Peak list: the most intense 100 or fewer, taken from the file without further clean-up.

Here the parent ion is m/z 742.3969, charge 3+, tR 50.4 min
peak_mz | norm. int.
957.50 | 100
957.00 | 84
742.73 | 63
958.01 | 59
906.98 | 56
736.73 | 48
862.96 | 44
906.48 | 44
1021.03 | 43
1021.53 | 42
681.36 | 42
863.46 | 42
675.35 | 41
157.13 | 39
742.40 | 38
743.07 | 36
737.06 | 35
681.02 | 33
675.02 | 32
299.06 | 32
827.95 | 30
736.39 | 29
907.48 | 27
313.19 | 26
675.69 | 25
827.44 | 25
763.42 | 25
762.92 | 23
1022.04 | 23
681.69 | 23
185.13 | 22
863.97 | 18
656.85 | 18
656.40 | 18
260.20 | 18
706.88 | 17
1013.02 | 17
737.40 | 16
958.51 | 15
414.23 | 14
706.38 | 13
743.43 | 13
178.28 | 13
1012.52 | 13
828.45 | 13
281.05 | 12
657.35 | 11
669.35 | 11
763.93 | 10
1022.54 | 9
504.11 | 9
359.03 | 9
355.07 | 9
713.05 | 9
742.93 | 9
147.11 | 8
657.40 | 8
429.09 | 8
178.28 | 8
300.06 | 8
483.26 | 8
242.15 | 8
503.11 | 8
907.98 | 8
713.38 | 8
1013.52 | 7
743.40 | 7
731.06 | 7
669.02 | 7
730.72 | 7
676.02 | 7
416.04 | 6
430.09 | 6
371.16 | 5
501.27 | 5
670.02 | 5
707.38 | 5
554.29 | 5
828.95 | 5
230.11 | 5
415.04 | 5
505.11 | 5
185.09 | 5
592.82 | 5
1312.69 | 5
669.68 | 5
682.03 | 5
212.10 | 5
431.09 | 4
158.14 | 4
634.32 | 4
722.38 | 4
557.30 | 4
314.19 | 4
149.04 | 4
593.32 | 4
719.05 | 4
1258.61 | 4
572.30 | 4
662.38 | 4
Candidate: ALQTSAELVQAGERDPEAVIK
Confidence: near certain
Next best: none close
Molecular formula: C95H161N27O34; Calculated monoisotopic mass: 2224.1699 Da; Precursor error: -0.5 ppm; Bonds covered: 13 of 20; Protein match: Pantothenate synthetase (panC, P52998); Residues: 205-225; Species: Bacillus subtilis; Order not shown by the fragments: A1-L2, G12-D15, P16-V19
Fragment assignments:
  147.11 y1
  157.13 a2
  158.14 a2 isotope
  185.13 b2
  212.10 int. QT-H2O
  230.11 int. QT
  242.15 int. LQ
  260.20 y2
  313.19 b3
  314.19 b3 isotope
  414.23 b4
  483.26 b5-H2O
  501.27 b5
  554.29 b6-H2O
  557.30 y10^2
  572.30 b6
  592.82 y11^2
  593.32 y11^2 isotope
  656.40 y6
  656.85 y12^2
  657.35 y12^2 isotope
  657.40 y6 isotope
  681.02 y19^3
  681.36 y19^3 isotope
  681.69 y19^3 2nd isotope
  682.03 y19^3 3rd isotope
  706.38 y13^2
  706.88 y13^2 isotope
  707.38 y13^2 2nd isotope
  736.39 precursor-H2O^3
  736.73 precursor-NH3^3
  737.06 precursor-NH3^3 isotope
  737.40 precursor-NH3^3 2nd isotope
  742.40 precursor^3
  742.73 precursor^3 isotope
  743.07 precursor^3 2nd isotope
  743.40 precursor^3 3rd isotope
  762.92 y14^2
  763.42 y14^2 isotope
  763.93 y14^2 2nd isotope
  827.44 y15^2
  827.95 y15^2 isotope
  828.45 y15^2 2nd isotope
  828.95 y15^2 3rd isotope
  862.96 y16^2
  863.46 y16^2 isotope
  863.97 y16^2 2nd isotope
  906.48 y17^2
  906.98 y17^2 isotope
  907.48 y17^2 2nd isotope
  907.98 y17^2 3rd isotope
  957.00 y18^2
  957.50 y18^2 isotope
  958.01 y18^2 2nd isotope
  958.51 y18^2 3rd isotope
  1012.52 y19-NH3^2
  1013.02 y19-NH3^2 isotope
  1013.52 y19-NH3^2 2nd isotope
  1021.03 y19^2
  1021.53 y19^2 isotope
  1022.04 y19^2 2nd isotope
  1022.54 y19^2 3rd isotope
  1312.69 y12

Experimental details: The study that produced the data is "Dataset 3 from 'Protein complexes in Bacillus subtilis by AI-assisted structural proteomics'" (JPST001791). Material from Bacillus subtilis subsp. subtilis str. 168 was analysed. Cells crosslinked in suspension with DSSO, lysed; soluble proteome fractionated by protein SEC into pools; tryptic digestion; crosslinked peptides enriched by SCX and separated by peptide SEC; Orbitrap Fusion Lumos or Q Exactive HF LC-MS/MS. Recorded for this sample: strain: 168; material: cells, soluble proteome; treatment: in-cell crosslinking with DSSO; extract: crosslinked peptides enriched by cation exchange and size exclusion chromatography. Digestion was done with trypsin. Instrument = Orbitrap Fusion Lumos.